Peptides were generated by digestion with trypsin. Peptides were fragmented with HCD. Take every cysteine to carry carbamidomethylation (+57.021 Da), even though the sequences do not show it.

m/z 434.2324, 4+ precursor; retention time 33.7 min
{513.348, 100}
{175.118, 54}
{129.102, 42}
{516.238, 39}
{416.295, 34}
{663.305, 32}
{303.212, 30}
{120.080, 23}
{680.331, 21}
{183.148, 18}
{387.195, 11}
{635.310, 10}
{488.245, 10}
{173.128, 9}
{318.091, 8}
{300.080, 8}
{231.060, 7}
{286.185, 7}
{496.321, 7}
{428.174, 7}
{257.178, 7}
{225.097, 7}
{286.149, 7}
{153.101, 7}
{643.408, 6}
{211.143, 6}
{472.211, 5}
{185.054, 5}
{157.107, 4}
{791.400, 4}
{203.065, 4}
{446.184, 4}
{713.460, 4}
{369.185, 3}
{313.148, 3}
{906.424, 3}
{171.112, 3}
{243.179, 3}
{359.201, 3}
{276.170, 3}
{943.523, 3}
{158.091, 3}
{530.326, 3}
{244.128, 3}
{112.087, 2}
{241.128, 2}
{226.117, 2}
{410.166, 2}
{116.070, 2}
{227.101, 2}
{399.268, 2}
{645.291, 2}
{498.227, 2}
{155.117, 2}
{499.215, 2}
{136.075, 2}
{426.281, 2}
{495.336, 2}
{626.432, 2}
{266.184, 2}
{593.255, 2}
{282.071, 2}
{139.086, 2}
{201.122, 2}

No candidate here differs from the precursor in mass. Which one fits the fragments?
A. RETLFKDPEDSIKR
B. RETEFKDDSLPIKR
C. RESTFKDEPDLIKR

Option: B; peptide: RETEFKDDSLPIKR.

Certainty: 99%
Peak labels:
175.118	y1
303.212	y2
416.295	y3
513.348	y4
257.178	y4^2
626.432	y5
713.460	y6
943.523	y8
286.149	b2
387.195	b3
516.238	b4
663.305	b5
791.400	b6
906.424	b7
157.107	y1-H2O
158.091	y1-NH3
286.185	y2-NH3
399.268	y3-NH3
495.336	y4-H2O
496.321	y4-NH3
369.185	b3-H2O
498.227	b4-H2O
499.215	b4-NH3
645.291	b5-H2O
359.201	a3
488.245	a4
635.310	a5
173.128	internal SL-CO
183.148	internal LP-CO
185.054	internal DS-H2O
201.122	internal SL
203.065	internal DS
211.143	internal LP
231.060	internal DD
244.128	internal KD
276.170	internal FK
300.080	internal DDS-H2O
318.091	internal DDS
446.184	internal KDDS
112.087	imm. R-NH3
120.080	imm. F